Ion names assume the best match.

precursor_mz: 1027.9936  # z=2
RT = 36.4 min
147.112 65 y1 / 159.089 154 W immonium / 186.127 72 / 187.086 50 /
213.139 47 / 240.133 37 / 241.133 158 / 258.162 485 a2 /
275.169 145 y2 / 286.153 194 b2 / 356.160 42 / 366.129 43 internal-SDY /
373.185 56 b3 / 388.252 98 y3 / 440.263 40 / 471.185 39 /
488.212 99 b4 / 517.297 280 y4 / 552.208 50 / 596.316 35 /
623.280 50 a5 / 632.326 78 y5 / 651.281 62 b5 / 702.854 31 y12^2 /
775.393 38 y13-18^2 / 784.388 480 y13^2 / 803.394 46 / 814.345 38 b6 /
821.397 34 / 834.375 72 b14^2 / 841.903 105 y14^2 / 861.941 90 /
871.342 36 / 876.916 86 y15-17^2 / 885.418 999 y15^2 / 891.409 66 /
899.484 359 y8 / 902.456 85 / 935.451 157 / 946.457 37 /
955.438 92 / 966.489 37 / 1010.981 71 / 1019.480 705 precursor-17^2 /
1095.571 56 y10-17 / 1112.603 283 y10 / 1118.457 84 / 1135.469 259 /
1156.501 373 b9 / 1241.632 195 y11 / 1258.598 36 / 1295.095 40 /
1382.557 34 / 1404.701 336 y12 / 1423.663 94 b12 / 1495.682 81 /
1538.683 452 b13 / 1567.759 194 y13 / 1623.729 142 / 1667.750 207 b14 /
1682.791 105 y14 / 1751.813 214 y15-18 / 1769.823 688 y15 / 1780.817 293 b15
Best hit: WVSDYYEGRPGLDELQK
Estimated confidence: 99%
Modified residues: none
Error: -0.9 ppm
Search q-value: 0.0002
Neutral mass: 2053.973 Da

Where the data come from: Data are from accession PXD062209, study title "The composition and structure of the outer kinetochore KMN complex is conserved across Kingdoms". Taxon: Arabidopsis thaliana. Experimental condition: material: cell suspension culture; extract: GSrhino affinity purification, on-bead digest. The digestion used trypsin. Instrument used: Q Exactive.